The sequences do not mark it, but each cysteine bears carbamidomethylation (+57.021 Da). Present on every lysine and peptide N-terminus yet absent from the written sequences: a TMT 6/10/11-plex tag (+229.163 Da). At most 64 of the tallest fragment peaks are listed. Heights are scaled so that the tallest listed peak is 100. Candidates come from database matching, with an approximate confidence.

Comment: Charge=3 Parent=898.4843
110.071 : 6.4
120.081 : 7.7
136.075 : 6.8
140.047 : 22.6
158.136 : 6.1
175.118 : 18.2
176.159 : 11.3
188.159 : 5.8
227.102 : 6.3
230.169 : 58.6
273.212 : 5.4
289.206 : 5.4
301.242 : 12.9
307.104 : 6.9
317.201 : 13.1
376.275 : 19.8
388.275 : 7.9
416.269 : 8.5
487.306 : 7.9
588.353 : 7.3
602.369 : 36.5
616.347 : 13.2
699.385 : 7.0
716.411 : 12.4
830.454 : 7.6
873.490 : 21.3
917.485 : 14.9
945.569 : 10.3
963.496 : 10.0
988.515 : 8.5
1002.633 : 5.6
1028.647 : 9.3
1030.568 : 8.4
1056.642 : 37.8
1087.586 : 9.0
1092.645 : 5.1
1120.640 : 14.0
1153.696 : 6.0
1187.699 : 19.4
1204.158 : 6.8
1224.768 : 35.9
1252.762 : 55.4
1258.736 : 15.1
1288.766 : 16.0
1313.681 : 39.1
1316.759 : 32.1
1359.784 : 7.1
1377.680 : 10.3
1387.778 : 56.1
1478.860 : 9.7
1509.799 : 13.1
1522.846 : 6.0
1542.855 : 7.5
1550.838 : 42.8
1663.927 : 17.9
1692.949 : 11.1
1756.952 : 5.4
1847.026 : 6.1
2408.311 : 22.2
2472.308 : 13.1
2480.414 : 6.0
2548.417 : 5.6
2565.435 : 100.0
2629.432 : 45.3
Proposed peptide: SVAEM[Oxidation]KPVPEVDM[Oxidation]AFVINAR, fairly confident
Modified residues: oxidation on M5 and oxidation on M13; Molecular formula: C113[13C]8H199N27[15N]2O35S2; Calculated monoisotopic mass: 2692.4334 Da; Matched intensity: 42%; Backbone bonds with an ion: 9 of 19; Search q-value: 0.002; From protein: VWFA domain-containing protein (NEMVEDRAFT_v1g207953, A7S7E3); Position in protein: 6450-6469; Species: Nematostella vectensis
Peak labels: 120.081 immonium F; 175.118 y1; 230.169 intact tag; 289.206 a1; 317.201 b1; 388.275 a2; 416.269 b2; 487.306 b3; 588.353 a4; 616.347 b4; 699.385 b5-CH4SO; 873.490 y8-CH4SO; 988.515 y9-CH4SO; 1056.642 b6-CH4SO; 1087.586 y10-CH4SO; 1092.645 a6; 1120.640 b6; 1153.696 b7-CH4SO; 1252.762 b8-CH4SO; 1288.766 a8; 1313.681 y12-CH4SO; 1316.759 b8; 1377.680 y12; 1478.860 b10-CH4SO; 1509.799 y14-CH4SO; 1542.855 b10; 1692.949 b12-CH4SO; 1756.952 b12

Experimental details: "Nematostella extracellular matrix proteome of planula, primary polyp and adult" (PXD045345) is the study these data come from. Species sampled: Nematostella vectensis. Experimental condition: material: decellularized mesoglea (extracellular matrix). Peptides were produced with trypsin as the protease. Acquisition was done on Q Exactive.